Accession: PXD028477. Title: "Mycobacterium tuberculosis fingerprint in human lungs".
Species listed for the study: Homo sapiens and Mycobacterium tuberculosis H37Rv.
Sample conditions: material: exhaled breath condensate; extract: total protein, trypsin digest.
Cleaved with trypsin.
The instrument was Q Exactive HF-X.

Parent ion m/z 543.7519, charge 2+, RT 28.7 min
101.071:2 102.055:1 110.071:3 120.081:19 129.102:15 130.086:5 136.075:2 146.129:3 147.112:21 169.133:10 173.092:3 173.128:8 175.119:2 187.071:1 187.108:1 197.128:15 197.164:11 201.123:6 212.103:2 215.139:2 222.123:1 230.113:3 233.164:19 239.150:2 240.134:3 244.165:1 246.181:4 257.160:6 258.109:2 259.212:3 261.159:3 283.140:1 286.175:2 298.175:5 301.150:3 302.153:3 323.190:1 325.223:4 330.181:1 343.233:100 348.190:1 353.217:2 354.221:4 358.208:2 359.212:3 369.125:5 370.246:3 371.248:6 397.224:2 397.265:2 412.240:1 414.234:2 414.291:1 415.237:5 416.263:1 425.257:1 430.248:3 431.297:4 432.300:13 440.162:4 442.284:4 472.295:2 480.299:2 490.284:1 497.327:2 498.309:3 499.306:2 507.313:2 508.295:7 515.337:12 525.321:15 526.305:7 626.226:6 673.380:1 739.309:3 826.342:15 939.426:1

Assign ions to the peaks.
147.112 is y1 +K; 369.125 is y2 +C[Cysteinyl]; 440.162 is y3 +A; 626.226 is y5 +GE; 739.309 is y6 +L; 826.342 is y7 +S; 939.426 is y8 +I; 261.159 is b2 +FI; 348.190 is b3 +S; 129.102 is y1-H2O; 130.086 is y1-NH3; 330.181 is b3-H2O; 233.164 is a2; 258.109 is int GEA; 102.055 is E immonium; 120.081 is F immonium

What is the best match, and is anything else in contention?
{"FISLGEAC[Cysteinyl]K": "90%"}

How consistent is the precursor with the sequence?
Calculated m/z: 543.7516; error: +0.6 ppm.

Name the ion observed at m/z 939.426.
The ion observed at m/z 939.426 is y8. It represents the last 8 residues (ISLGEACK), charge 1+.